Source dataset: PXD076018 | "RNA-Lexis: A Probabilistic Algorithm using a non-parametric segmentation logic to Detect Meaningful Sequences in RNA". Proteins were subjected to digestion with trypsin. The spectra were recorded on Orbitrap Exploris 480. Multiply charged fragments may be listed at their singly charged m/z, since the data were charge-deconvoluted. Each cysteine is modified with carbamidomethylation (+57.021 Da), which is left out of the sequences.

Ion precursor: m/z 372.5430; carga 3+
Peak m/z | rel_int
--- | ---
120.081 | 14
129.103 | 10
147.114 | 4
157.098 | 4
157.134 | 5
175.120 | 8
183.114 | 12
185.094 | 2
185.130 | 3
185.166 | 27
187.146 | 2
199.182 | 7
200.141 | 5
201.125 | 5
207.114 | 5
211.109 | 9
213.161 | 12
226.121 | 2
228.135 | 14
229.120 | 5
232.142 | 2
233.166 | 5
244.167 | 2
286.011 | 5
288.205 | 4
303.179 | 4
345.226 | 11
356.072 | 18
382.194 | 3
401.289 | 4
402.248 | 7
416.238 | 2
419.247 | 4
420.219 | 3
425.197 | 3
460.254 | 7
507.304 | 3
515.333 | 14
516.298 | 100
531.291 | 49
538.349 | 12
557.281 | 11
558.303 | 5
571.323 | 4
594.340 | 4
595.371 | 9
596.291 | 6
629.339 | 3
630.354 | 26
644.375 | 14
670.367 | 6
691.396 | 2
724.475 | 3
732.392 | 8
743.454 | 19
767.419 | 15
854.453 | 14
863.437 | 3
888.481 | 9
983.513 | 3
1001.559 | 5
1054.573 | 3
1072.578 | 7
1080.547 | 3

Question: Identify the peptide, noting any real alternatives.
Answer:
  NIRGCLGIGR - 0.99

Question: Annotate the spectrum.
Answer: 175.120 -> y1, 200.141 -> a2, 211.109 -> b2-17, 228.135 -> b2, 232.142 -> y2, 345.226 -> y3, 402.248 -> y4, 515.333 -> y5, 732.392 -> y7, 888.481 -> y8

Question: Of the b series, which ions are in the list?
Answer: b2.

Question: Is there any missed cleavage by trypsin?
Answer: After R3; 1 in total.

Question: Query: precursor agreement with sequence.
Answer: The calculated m/z is 372.5416, so the error is +3.8 ppm.